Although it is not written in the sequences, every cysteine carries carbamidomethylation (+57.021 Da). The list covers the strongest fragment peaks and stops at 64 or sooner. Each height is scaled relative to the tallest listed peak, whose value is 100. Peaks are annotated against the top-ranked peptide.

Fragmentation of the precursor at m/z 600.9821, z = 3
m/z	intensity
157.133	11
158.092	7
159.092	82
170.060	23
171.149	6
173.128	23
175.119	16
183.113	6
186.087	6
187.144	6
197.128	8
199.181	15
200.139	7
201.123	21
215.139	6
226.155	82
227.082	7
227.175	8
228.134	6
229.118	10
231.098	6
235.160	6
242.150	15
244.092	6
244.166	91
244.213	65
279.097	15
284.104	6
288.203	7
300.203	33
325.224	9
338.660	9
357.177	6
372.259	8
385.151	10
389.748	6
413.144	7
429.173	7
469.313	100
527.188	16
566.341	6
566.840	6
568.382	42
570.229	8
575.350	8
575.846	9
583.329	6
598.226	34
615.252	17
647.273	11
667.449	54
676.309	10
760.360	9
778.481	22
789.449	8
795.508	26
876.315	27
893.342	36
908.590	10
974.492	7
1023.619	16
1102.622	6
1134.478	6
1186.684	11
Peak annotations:
244.166 → y2 +PK
372.259 → y3 +K
469.313 → y4 +P
235.160 → y4^2+
568.382 → y5 +V
667.449 → y6 +V
795.508 → y7 +Q
908.590 → y8 +L
1023.619 → y9 +D
1186.684 → y10 +Y
615.252 → b6
893.342 → b8 +YD
1134.478 → b10 +LQ
226.155 → y2-H2O
778.481 → y7-NH3
389.748 → y7-NH3^2+
527.188 → b5-NH3
598.226 → b6-NH3
876.315 → b8-NH3
158.092 → NA-CO internal
186.087 → NA internal
197.128 → VP internal
200.139 → QV-CO internal
201.123 → DL-CO internal
228.134 → QV internal
229.118 → DL internal
242.150 → LQ internal
244.092 → EN internal
279.097 → YD internal
325.224 → VPK internal
357.177 → DLQ internal
159.092 → immonium W
Best hit: WGGENAYDLQVVPKPK 99%
Mods: none
Molecular formula: C83H125N21O24
Calculated monoisotopic mass: 1799.9206 Da
Mass error: +2.1 ppm
Bond coverage: 9 of 15
From protein: MIB/HERC2 domain-containing protein (EHI_188760, C4M2U3)
Position in protein: 229-244
Precursor neutral mass: 1799.924 Da
Stretches of unproven order: W1-A6, P15-K16

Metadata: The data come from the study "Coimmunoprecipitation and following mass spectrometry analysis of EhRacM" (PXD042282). The sample is from Entamoeba histolytica HM-1:IMSS. Conditions of this sample: strain: HM-1:IMSS; material: trophozoites; genotype: empty vector (pEhEx-HA mock); treatment: DSP crosslinking; medium: BIS medium; extract: anti-HA co-immunoprecipitation eluate. The sample was digested using trypsin. Recorded on Orbitrap Fusion Lumos.